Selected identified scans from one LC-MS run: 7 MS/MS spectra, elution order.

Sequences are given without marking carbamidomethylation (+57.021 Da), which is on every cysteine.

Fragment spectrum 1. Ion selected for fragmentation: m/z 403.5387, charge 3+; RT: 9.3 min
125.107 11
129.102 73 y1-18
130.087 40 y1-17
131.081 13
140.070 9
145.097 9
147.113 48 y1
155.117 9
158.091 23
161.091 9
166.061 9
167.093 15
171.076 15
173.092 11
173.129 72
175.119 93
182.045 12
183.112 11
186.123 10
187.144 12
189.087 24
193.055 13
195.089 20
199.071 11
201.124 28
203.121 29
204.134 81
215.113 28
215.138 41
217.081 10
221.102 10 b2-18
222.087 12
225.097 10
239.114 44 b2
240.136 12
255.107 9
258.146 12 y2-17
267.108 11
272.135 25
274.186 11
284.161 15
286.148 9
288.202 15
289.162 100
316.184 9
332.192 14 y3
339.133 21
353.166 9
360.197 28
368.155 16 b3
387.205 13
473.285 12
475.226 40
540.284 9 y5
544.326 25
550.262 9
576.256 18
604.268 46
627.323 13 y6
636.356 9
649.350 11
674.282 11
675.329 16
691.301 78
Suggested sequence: THETLSHAGQK
Probability correct: 90%
Precursor error: -0.2 ppm
Intensity explained: 19%
Cleavages seen: 6 of 10
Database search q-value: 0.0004
Protein's organism: Mus musculus
Measured neutral mass: 1207.594 Da

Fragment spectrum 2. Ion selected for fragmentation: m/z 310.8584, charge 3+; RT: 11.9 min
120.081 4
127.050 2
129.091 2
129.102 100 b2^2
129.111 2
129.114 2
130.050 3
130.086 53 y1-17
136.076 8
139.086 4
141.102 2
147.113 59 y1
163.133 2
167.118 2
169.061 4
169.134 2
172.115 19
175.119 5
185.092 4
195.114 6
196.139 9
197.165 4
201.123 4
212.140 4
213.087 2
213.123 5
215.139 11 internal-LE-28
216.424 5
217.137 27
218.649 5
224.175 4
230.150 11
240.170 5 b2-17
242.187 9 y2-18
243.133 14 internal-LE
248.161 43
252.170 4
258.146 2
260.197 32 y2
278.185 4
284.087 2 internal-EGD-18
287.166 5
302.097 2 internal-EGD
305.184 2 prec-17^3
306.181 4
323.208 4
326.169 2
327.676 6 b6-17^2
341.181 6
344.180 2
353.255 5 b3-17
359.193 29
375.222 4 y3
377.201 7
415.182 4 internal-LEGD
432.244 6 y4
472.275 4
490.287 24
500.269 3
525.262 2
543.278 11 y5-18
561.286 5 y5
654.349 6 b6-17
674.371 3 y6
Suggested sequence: KKLEGDLK
Probability correct: 99%
Precursor error: -1.3 ppm
Intensity explained: 53%
Cleavages seen: 6 of 7
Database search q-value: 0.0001
Protein's organism: Mus musculus
Measured neutral mass: 929.553 Da

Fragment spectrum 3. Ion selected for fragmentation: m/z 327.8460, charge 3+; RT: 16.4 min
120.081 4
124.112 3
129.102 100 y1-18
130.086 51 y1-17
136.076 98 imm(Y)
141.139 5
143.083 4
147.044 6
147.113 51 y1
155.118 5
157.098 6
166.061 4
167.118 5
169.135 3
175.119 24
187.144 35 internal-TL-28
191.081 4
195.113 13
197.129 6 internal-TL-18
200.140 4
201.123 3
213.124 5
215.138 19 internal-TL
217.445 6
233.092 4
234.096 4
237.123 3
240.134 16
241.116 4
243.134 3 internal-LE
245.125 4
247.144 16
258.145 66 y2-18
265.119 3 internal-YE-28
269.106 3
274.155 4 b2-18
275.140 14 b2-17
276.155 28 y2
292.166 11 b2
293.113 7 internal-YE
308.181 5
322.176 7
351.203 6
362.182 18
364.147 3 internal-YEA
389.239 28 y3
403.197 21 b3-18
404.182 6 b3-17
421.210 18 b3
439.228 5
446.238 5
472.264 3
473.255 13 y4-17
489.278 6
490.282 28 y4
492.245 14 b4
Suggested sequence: KYEATLEK
Probability correct: 99%
Precursor error: -1.7 ppm
Intensity explained: 75%
Cleavages seen: 6 of 7
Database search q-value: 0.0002
Protein's organism: Mus musculus
Measured neutral mass: 980.516 Da

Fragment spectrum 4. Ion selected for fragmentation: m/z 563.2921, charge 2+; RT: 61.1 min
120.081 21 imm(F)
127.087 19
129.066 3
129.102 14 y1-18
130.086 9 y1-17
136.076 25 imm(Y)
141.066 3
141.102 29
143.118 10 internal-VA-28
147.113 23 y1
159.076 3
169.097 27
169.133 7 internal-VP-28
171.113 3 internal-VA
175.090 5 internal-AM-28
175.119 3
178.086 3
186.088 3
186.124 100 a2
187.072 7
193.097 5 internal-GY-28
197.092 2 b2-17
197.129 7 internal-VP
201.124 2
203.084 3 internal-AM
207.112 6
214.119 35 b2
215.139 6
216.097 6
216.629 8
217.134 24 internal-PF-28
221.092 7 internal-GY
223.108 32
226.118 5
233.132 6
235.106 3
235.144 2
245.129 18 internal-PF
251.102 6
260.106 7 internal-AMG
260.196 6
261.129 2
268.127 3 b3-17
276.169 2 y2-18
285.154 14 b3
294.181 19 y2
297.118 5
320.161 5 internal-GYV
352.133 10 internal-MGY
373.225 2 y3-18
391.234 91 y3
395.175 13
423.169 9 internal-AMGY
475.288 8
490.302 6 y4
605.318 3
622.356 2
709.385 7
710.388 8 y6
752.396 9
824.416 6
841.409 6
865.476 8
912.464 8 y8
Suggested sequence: NVAMGYVPFK
Probability correct: 99%
Precursor error: +0.7 ppm
Intensity explained: 66%
Cleavages seen: 7 of 9
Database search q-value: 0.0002
Protein's organism: Mus musculus
Measured neutral mass: 1124.570 Da

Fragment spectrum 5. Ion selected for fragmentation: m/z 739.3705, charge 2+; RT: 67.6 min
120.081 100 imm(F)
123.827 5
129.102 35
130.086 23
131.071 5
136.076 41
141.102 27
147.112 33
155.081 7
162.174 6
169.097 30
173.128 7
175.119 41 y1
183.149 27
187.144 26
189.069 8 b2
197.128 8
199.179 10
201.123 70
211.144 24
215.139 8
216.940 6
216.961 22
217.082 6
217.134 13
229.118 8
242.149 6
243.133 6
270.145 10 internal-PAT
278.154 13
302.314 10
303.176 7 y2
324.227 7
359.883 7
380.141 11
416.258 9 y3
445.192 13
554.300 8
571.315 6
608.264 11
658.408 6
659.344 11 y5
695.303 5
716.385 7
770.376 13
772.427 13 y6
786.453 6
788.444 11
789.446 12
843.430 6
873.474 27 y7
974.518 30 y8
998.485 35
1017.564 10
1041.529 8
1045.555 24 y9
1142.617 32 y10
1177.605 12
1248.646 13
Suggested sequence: MGFPATTLQDIQR
Probability correct: 90%
Precursor error: -8.8 ppm
Intensity explained: 31%
Cleavages seen: 10 of 12
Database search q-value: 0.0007
Protein's organism: Mus musculus
Measured neutral mass: 1476.726 Da

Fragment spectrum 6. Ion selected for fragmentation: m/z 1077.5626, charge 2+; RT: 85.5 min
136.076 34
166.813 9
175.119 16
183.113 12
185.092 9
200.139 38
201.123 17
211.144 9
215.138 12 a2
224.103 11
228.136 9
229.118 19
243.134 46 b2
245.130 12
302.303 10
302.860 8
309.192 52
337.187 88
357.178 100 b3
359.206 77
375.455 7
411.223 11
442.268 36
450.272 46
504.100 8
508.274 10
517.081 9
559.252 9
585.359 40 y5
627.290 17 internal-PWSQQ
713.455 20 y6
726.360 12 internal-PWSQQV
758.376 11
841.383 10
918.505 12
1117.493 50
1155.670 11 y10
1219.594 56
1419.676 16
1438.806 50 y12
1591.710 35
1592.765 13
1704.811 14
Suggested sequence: LENIMDPWSQQVKPILDK
Probability correct: 90%
Precursor error: -3.9 ppm
Intensity explained: 28%
Cleavages seen: 6 of 17
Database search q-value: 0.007
Protein's organism: Mus musculus
Measured neutral mass: 2153.111 Da

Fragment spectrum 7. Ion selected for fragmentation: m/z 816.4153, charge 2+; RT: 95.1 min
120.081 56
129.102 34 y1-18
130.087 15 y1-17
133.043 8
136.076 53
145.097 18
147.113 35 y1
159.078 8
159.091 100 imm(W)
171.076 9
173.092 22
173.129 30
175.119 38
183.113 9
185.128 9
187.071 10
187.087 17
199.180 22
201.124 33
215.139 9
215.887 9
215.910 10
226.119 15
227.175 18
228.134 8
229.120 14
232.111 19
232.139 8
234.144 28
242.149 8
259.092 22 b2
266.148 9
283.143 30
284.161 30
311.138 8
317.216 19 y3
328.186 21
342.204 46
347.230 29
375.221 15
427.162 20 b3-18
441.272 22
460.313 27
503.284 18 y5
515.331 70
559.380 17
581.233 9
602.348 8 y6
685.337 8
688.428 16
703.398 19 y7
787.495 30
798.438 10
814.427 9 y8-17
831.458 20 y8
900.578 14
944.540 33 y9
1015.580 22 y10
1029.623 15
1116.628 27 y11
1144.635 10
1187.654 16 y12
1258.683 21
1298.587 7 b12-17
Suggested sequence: EEWATAIQTVADGLK
Probability correct: 99%
Precursor error: -2.6 ppm
Intensity explained: 31%
Cleavages seen: 11 of 14
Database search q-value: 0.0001
Protein's organism: Mus musculus
Measured neutral mass: 1630.816 Da

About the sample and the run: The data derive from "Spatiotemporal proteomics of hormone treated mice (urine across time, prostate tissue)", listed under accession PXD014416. Species: Mus musculus. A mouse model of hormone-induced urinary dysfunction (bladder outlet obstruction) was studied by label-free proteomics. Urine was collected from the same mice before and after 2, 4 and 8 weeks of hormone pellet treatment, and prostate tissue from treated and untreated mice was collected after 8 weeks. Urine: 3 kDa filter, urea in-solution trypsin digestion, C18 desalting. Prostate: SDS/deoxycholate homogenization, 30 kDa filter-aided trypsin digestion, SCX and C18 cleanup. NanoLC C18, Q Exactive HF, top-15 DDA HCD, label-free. The enzyme used for digestion was trypsin. The experiment used HCD for fragmentation.